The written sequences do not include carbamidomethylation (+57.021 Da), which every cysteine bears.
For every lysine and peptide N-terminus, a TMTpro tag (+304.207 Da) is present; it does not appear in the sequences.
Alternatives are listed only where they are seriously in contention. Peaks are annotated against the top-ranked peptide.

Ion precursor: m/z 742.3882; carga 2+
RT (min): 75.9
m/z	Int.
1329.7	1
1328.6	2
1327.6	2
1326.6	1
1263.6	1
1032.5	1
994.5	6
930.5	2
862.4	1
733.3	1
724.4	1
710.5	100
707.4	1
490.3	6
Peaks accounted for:
490.3	y4
994.5	b6
Peptide: M[Oxidation]GLGWEPAFR [90%]
Precursor mass error: +0.3 ppm
Matched intensity: 9%
Cleavages seen: 1 of 9
Neutral mass: 1482.762 Da
Order taken from the database: M1-E6, P7-R10

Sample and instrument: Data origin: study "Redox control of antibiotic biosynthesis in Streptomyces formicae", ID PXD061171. The sample material stems from Streptomyces formicae. Sample details: material: whole-cell biomass; medium: SFM agar; time: 5 days growth. The peptides result from digestion with trypsin. Instrument: Orbitrap Eclipse (fragmentation by CID). MS2 resolution: low (0.5 m/z tolerance).